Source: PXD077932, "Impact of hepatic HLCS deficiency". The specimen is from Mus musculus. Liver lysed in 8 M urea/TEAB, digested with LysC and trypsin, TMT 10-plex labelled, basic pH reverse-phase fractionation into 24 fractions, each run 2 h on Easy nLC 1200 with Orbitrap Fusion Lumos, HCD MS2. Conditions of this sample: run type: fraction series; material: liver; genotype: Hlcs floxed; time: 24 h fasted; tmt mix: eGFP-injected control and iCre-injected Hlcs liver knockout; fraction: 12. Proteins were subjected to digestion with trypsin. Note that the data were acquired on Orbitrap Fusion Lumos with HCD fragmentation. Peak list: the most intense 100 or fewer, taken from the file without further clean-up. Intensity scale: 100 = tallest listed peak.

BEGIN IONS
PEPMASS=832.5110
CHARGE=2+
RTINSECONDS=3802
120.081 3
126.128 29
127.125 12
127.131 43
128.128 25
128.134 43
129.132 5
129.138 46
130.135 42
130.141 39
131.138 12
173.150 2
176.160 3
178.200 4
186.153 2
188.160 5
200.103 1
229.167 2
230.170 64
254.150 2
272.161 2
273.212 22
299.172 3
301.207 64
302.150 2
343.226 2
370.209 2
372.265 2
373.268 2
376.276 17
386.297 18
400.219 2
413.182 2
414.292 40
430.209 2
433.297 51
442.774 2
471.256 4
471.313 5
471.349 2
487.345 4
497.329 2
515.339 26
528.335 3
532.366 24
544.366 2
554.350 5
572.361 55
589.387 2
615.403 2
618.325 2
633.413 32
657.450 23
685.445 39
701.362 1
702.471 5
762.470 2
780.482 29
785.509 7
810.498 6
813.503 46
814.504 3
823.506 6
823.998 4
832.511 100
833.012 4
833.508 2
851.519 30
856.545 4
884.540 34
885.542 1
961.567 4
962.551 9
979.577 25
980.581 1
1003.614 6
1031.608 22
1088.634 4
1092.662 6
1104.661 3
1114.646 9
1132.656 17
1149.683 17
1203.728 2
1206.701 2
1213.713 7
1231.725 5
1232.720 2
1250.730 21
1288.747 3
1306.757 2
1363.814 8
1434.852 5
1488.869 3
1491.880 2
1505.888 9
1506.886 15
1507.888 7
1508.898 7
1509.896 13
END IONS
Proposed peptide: (tmt)-AITGIQAFTVGK(tmt) 99%
Modifications: a TMT 6/10/11-plex tag on the N-terminus and a TMT 6/10/11-plex tag on K12; Explained intensity: 90%; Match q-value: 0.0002; Taxon: Mus musculus
Peak annotations:
- F immonium, 120.081
- reporter, 126.128
- reporter, 127.125
- reporter, 127.131
- reporter, 128.128
- reporter, 128.134
- reporter, 129.132
- reporter, 129.138
- reporter, 130.135
- reporter, 130.141
- reporter, 131.138
- int. QA, 200.103
- tag ion, 230.170
- int. ITG-H2O, 254.150
- int. ITG, 272.161
- a1+, 273.212
- int. GIQ, 299.172
- b1+, 301.207
- int. GIQA, 370.209
- y1+, 376.276
- a2+, 386.297
- int. TGIQ, 400.219
- b2+, 414.292
- y2+, 433.297
- a3+, 487.345
- b3-H2O+, 497.329
- b3+, 515.339
- y3+, 532.366
- a4+, 544.366
- b4-H2O+, 554.350
- b4+, 572.361
- y4-H2O+, 615.403
- y4+, 633.413
- a5+, 657.450
- b5+, 685.445
- y5-H2O+, 762.470
- y5+, 780.482
- a6+, 785.509
- b6+, 813.503
- b6+ isotope, 814.504
- prec-H2O++, 823.506
- prec++, 832.511
- prec++ isotope, 833.012
- prec++ 2nd isotope, 833.508
- y6+, 851.519
- a7+, 856.545
- b7+, 884.540
- b7+ isotope, 885.542
- y7-H2O+, 961.567
- y7-NH3+, 962.551
- y7+, 979.577
- y7+ isotope, 980.581
- a8+, 1003.614
- b8+, 1031.608
- y8+, 1092.662
- a9+, 1104.661
- b9-H2O+, 1114.646
- b9+, 1132.656
- y9+, 1149.683
- a10+, 1203.728
- b10-H2O+, 1213.713
- b10+, 1231.725
- b10+ isotope, 1232.720
- y10+, 1250.730
- b11+, 1288.747
- y11+, 1363.814